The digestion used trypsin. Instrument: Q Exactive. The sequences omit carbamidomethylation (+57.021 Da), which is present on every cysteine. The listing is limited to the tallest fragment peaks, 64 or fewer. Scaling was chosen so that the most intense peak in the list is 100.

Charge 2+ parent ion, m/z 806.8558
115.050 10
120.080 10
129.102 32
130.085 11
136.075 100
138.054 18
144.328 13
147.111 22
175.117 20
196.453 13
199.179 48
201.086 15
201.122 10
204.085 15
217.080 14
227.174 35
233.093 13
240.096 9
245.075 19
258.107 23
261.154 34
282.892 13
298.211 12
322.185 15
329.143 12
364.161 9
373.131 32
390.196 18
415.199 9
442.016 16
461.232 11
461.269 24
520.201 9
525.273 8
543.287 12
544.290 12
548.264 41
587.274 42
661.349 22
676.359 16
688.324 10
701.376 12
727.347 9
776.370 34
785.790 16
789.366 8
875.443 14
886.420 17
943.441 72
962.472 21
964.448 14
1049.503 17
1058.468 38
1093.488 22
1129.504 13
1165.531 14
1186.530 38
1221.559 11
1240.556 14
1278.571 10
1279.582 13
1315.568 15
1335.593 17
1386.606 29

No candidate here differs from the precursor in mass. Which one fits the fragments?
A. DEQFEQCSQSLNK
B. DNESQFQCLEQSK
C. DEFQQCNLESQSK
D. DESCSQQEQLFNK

A, peptide DEQFEQCSQSLNK.

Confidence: high
Matched peaks: 120.080 = Imm-F; 129.102 = y1-H2O; 130.085 = y1-NH3; 147.111 = y1; 217.080 = a2; 245.075 = b2; 261.154 = y2; 373.131 = b3; 461.269 = y4; 520.201 = b4; 676.359 = y6; 964.448 = y8; 1093.488 = y9; 1240.556 = y10